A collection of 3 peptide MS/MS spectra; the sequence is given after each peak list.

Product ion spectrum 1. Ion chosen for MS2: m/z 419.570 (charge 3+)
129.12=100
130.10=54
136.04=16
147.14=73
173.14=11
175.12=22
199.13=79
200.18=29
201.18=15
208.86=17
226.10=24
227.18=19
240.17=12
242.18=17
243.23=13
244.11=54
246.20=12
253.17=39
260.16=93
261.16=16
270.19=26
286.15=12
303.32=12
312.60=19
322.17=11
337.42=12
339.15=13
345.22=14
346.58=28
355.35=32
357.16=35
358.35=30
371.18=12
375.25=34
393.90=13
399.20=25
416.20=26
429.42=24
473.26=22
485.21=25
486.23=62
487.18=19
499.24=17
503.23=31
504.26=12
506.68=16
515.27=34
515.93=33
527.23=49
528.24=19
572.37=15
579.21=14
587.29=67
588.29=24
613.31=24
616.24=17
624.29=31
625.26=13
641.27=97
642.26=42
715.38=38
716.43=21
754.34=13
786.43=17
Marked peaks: 175.12 y1; 246.20 y2; 345.22 y3; 473.26 y4; 515.93 y10 2+; 572.37 y11 2+; 399.20 b4; 199.13 a2
Rank 1: LIGDAAKN[Deamidated]QVAR
Estimated confidence: strong
Alternative assignments: LIGDAAKNQ[Deamidated]VAR [very weak]
The peaks do not settle the modification site.
Molecular formula: C53H93N17O18; Precursor neutral mass: 1255.688 Da

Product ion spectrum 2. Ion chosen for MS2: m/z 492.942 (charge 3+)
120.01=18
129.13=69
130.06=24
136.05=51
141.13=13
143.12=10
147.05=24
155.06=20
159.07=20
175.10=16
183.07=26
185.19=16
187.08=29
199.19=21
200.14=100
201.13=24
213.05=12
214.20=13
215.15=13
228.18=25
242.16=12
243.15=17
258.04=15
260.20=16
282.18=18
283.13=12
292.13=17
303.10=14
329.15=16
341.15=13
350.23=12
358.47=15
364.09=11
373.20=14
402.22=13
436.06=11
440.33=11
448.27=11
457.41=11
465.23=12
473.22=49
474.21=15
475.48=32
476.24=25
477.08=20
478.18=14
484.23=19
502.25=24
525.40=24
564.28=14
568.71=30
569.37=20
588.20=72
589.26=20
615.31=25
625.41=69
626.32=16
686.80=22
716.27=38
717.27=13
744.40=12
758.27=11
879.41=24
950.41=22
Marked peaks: 175.10 y1; 303.10 y3; 402.22 y4; 473.22 y5; 588.20 y6; 716.27 y7; 879.41 y8; 440.33 y8 2+; 950.41 y9; 475.48 y9 2+; 525.40 y10 2+; 568.71 y11 2+; 625.41 y12 2+; 341.15 b3; 200.14 a2; 136.05 Y immonium; 474.21 y5 isotope; 589.26 y6 isotope; 717.27 y7 isotope
Rank 1: NLLSVAYKN[Deamidated]AVGAR
Estimated confidence: very strong
Molecular formula: C65H109N19O20; Precursor neutral mass: 1475.804 Da

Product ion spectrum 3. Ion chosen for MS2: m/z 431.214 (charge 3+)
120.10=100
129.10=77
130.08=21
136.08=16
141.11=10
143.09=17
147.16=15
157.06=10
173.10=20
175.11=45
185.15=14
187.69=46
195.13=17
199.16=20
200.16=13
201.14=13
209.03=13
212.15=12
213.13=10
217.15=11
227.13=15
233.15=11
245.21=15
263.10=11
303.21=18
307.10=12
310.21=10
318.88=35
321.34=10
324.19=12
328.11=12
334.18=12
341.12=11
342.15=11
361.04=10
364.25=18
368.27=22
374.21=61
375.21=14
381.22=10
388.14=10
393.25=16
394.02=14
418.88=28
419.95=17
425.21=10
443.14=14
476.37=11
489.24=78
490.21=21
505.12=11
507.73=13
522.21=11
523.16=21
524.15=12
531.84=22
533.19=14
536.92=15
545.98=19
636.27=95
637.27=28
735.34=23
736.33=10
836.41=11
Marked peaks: 175.11 y1; 303.21 y2; 374.21 y3; 187.69 y3 2+; 489.24 y4; 636.27 y5; 318.88 y5 2+; 735.34 y6; 368.27 y6 2+; 836.41 y7; 418.88 y7 2+; 476.37 y8 2+; 212.15 b2; 341.12 b3; 157.06 y1-H2O; 393.25 b7-H2O 2+ or y10 3+; 120.10 F immonium; 375.21 y3 isotope; 490.21 y4 isotope; 637.27 y5 isotope; 736.33 y6 isotope
Rank 1: NPEN[Deamidated]TVFDAKR
Estimated confidence: strong
Alternative assignments: N[Deamidated]PENTVFDAKR [very weak]
The peaks do not settle the modification site.
Molecular formula: C55H86N16O20; Precursor neutral mass: 1290.620 Da

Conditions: Sample origin: Plasmodium berghei anka. Fragment tolerance: 0.5 m/z.